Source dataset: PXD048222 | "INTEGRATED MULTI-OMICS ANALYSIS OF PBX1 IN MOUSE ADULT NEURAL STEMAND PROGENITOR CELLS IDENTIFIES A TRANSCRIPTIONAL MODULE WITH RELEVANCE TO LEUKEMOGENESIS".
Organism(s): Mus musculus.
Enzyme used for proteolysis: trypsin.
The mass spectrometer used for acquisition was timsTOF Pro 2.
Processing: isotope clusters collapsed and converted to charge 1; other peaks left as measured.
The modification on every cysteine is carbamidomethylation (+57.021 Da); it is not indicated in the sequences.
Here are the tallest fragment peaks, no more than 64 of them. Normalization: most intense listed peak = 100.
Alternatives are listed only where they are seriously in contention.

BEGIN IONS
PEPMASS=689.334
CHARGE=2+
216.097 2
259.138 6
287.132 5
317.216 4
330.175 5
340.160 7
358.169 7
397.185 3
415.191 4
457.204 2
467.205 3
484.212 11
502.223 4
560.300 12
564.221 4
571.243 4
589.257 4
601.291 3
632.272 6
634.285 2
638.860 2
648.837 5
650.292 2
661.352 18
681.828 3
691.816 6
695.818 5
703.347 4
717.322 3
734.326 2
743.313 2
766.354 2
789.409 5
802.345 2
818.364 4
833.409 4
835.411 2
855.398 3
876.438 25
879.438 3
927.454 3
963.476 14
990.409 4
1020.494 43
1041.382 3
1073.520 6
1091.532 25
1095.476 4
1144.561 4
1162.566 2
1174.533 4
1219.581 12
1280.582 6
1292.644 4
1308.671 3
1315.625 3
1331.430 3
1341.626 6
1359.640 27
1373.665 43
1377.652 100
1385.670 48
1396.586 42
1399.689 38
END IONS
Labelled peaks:
ion	m/z
y3 +LGK	317.216
y6 +GDA	560.300
y7 +T	661.352
y8 +Q	789.409
y9 +S	876.438
y10 +S	963.476
y11 +G	1020.494
y12 +A	1091.532
y13 +A	1162.566
y14 +G	1219.581
b3 +GTG	216.097
b4 +A	287.132
b5 +A	358.169
b6 +G	415.191
b7 +S	502.223
b8 +S	589.257
b9 +Q	717.322
b10 +T	818.364
b12 +GD	990.409
b14 +AL	1174.533
y12-H2O	1073.520
y13-H2O	1144.561
y14-H2O^2+	601.291
b5-H2O	340.160
b6-H2O	397.185
b7-H2O	484.212
b8-H2O	571.243
a4	259.138
a5	330.175
precursor	1377.652
Interpretation: GTGAAGSSQTGDALGK
P(correct): 99%
Modified residues: none; Formula: C54H92N18O24; Theoretical neutral mass: 1376.6532 Da; Intensity explained: 54%; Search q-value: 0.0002